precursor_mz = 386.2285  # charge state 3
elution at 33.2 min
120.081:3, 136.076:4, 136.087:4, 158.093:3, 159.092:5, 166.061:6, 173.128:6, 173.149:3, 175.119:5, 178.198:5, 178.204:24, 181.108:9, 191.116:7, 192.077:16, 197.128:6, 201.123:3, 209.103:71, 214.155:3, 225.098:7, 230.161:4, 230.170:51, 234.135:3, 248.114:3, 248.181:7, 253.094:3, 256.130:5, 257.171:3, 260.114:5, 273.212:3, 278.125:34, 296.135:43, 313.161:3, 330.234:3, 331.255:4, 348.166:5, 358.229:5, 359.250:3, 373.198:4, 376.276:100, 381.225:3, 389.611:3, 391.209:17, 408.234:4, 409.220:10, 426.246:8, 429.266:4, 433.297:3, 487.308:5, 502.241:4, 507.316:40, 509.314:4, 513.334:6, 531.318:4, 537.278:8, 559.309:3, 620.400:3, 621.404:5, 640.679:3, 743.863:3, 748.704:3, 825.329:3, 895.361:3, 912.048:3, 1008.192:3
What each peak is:
SI-CO internal	173.128
a2	181.108
SI internal	201.123
b2	209.103
HS internal	225.098
intact tag	230.170
b3-H2O	278.125
b3	296.135
y1-NH3	359.250
y1	376.276
a4	381.225
b7 2+	391.209
b4	409.220
y2	507.316
b5	537.278
y3	620.400
Rank 1: AHSIQIMK(+229.16) (prob. 99%)
Modifications: a TMT 6/10/11-plex tag on K8; Molecular formula: C48[13C]4H90N13[15N]O13S; Bonds covered: 6 of 7; Precursor neutral mass: 1155.664 Da

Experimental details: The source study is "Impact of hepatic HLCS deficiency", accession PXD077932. This one is from Mus musculus. The sample: run type: fraction series; material: liver; genotype: Hlcs floxed; time: 24 h fasted; tmt mix: eGFP-injected control and iCre-injected Hlcs liver knockout; fraction: 14. Peptides were generated by digestion with trypsin. Fragmentation by HCD; spectra measured on Orbitrap Fusion Lumos.